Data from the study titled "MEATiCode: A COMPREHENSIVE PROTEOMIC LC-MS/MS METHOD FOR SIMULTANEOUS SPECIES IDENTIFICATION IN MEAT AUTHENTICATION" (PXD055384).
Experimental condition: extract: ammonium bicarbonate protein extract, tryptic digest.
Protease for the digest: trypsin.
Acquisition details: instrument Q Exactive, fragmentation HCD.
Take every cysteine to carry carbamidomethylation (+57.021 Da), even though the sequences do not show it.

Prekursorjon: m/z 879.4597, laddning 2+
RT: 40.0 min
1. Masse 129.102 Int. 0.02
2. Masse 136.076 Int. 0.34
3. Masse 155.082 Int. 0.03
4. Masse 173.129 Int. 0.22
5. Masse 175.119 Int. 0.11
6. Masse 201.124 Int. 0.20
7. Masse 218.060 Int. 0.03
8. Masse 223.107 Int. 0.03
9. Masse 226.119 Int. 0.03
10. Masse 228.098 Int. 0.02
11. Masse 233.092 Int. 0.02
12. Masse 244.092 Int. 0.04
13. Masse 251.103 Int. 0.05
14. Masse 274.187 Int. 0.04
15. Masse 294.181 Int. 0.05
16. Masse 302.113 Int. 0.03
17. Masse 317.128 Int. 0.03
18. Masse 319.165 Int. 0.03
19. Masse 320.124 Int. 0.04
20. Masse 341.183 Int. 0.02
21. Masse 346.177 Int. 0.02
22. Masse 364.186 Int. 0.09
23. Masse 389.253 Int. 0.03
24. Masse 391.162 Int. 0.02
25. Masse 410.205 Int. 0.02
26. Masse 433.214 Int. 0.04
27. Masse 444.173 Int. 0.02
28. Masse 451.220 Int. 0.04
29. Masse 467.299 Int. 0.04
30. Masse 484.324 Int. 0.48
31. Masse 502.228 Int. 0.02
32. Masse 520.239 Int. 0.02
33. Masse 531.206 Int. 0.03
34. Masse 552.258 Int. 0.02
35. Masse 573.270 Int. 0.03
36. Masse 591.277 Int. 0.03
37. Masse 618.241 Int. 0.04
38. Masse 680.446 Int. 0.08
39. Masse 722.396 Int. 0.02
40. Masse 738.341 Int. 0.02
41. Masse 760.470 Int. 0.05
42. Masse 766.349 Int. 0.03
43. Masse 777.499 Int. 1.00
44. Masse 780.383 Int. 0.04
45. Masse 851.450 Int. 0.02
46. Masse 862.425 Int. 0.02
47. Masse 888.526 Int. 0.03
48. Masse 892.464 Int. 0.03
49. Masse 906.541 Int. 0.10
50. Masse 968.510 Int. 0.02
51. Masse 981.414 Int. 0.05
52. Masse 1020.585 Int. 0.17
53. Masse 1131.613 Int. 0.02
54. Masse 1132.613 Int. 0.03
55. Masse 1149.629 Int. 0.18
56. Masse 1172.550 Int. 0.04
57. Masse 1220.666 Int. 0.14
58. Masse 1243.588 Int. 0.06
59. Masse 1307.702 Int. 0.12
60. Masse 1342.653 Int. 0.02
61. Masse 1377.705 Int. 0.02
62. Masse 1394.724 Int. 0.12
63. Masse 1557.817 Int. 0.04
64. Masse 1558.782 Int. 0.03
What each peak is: 175.119 is y1, 274.187 is y2, 484.324 is y4, 680.446 is y6, 777.499 is y7, 906.541 is y8, 1020.585 is y9, 1149.629 is y10, 1220.666 is y11, 1307.702 is y12, 1394.724 is y13, 201.124 is b2, 364.186 is b3, 451.220 is b4, 981.414 is b9, 467.299 is y4-NH3, 760.470 is y7-NH3, 888.526 is y8-H2O, 1131.613 is y10-H2O, 1377.705 is y13-NH3, 346.177 is b3-H2O, 520.239 is b5-H2O, 591.277 is b6-H2O, 173.129 is a2, 223.107 is internal YS-CO, 233.092 is internal YS-H2O, 244.092 is internal EN, 251.103 is internal YS, 294.181 is internal PPV, 444.173 is internal AENE, 136.076 is imm(Y), 1132.613 is y10-H2O 13C
Leading candidate: SLYSSAENEPPVPLVR, high
Mass error: +3.0 ppm; Share of listed intensity explained: 81%; Residues whose order the peaks leave open: S1-L2, P11-V12, P13-L14